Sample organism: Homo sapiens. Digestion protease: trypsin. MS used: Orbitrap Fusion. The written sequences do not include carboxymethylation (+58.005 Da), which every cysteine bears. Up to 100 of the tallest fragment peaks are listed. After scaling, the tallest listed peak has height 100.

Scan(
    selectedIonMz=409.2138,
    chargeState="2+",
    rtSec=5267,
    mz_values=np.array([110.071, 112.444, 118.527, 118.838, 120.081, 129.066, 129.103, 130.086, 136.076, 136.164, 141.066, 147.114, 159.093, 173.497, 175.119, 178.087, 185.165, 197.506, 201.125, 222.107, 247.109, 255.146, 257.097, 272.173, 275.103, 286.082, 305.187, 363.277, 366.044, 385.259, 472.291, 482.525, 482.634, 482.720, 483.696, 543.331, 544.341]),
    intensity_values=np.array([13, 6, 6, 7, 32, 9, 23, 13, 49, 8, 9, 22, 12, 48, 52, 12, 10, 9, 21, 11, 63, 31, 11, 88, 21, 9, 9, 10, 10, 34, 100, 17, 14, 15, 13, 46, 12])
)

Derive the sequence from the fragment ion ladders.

Precursor m/z = 409.2138, charge = 2+, neutral mass = 816.413 Da.

With water plus a proton (19.018) as the starting point, the y ladder from the C-terminus reads:
y1 175.119: +156.101 = R
y2 272.173: +97.054 = P
y3 385.259: +113.086 = L/I
y4 472.291: +87.032 = S
y5 543.331: +71.040 = A
From the last y ion to the whole peptide (MH+): 274.09 = perhaps C(+58.01) + L/I (order unknown)

These singly charged ions give only part of the sequence: [gap 274.09]ASLPR. Read L as L or I.

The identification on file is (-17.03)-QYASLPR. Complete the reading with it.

- (-17.03)-QY: calculated 274.095, observed 274.09
Peptide mass: 816.413 Da (calculated).

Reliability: very high, 99%
Explained peaks:
Imm-Y: 136.08
y1: 175.12
internal-SL: 201.13
a2: 247.11
y2-NH3: 255.15
b2-H2O: 257.10
y2: 272.17
b2: 275.10
y3: 385.26
y4: 472.29
y5: 543.33